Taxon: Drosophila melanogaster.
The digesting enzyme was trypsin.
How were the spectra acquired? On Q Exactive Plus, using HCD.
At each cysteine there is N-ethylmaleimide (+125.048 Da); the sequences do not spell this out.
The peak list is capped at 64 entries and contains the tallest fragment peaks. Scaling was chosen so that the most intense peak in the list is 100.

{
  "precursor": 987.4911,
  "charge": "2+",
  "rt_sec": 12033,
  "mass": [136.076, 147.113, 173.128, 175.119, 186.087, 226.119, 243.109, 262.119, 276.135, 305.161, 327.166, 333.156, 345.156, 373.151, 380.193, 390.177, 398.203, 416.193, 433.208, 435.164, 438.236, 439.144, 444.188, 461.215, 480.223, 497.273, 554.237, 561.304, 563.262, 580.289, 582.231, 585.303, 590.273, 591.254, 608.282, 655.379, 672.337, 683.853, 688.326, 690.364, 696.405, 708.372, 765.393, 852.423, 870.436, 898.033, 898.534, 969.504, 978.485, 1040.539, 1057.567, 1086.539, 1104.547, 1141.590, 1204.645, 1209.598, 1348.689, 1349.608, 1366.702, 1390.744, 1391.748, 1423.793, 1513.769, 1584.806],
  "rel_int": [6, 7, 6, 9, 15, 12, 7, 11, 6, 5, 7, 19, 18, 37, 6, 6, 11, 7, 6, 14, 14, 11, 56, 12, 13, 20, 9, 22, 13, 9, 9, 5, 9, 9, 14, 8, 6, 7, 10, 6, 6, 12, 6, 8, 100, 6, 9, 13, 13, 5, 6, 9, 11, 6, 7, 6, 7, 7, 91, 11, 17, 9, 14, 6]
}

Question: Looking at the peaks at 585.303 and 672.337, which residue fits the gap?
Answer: The step is 87.034; serine (S) has residue mass 87.032 and matches it.

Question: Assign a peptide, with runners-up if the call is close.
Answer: QGGFAFPQTAVPTSFKFGS (99%)

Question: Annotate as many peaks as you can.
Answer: 870.436 (y8); 1366.702 (y13); 444.188 (b5-NH3); 373.151 (b4-NH3); 561.304 (PTSFK internal); 497.273 (PQTAV internal); 333.156 (GGFA internal); 186.087 (b2); 1513.769 (y14); 608.282 (b6); 438.236 (y4); 978.485 (p-H2O^2); 969.504 (y9); 461.215 (b5); 708.372 (PTSFKF internal); 226.119 (PQ internal); 398.203 (PQTA internal); 262.119 (GGF internal); 1104.547 (b11); 591.254 (b6-NH3); 580.289 (a6); 1086.539 (b11-H2O); 590.273 (b6-H2O); 852.423 (y8-H2O); 683.853 (y13^2); 1348.689 (y13-H2O); 243.109 (b3); 327.166 (PQT internal); 1141.590 (y11); 1584.806 (y15); 672.337 (y6); 390.177 (b4); 276.135 (GFA internal); 433.208 (PTSF internal); 1040.539 (y10); 585.303 (y5)